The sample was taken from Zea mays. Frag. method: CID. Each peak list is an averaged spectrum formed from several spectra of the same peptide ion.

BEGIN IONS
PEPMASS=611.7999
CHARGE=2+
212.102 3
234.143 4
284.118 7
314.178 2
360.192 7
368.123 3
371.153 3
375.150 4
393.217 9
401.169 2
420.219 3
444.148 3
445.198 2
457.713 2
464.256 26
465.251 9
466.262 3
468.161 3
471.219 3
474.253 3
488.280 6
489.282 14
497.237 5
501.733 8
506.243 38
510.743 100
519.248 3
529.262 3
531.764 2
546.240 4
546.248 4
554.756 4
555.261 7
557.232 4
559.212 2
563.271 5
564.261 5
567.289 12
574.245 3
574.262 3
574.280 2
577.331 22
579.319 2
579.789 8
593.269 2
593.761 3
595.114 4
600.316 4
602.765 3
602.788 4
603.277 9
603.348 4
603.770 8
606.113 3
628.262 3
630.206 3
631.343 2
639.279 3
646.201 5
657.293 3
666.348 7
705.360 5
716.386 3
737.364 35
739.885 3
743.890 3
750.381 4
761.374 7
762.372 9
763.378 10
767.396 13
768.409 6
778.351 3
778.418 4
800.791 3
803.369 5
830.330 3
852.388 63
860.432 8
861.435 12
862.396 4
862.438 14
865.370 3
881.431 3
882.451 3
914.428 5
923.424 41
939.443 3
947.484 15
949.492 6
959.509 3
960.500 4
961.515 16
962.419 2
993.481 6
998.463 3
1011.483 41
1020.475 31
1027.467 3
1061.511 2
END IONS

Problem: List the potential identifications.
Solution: PNPM[+15.9949]TVFWSK
Posterior probability: 0.99

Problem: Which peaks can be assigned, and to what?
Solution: 212.102 b2 | 234.143 y2 | 420.219 y3 | 457.713 y7 2+ | 474.253 y8-CH4SO 2+ | 497.237 y8-H2O 2+ | 506.243 y8 2+ | 554.756 y9-NH3 2+ | 557.232 b5 | 563.271 y9 2+ | 567.289 y4 | 579.789 prec-CH4SO 2+ | 602.788 prec-H2O 2+ | 603.277 prec-NH3 2+ | 603.770 prec-NH3 2+ isotope | 639.279 b6-NH3 | 666.348 y5 | 750.381 y6-NH3 | 767.396 y6 | 768.409 y6 isotope | 778.351 PM[+15.9949]TVFW internal | 803.369 b7 | 914.428 y7 | 947.484 y8-CH4SO | 993.481 y8-H2O | 1011.483 y8

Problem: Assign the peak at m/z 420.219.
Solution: For m/z 420.219, the assignment is y3: the last 3 residues (WSK), charge 1+.